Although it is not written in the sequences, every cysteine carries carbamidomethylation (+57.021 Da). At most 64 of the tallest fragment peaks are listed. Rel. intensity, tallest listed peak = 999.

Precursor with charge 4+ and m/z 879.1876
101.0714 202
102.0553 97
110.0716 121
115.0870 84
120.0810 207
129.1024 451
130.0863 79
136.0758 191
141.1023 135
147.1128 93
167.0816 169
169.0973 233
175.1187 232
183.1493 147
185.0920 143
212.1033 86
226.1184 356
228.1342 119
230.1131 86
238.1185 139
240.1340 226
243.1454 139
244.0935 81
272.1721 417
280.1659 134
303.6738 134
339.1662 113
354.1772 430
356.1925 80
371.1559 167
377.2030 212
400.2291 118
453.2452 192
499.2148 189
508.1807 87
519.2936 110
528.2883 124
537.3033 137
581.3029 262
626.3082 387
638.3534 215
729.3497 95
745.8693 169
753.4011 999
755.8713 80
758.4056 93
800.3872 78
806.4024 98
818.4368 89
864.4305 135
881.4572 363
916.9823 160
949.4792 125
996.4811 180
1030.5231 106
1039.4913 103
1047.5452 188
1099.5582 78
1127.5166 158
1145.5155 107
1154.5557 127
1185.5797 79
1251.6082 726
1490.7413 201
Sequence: unknown

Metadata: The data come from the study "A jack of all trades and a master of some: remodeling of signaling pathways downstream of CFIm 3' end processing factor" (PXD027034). The specimen is from Homo sapiens. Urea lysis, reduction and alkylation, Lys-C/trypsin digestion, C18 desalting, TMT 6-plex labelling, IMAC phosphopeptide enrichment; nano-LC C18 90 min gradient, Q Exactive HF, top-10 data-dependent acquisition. Sample conditions: material: cultured cells (cell line). The experiment used Q Exactive HF as its mass spectrometer.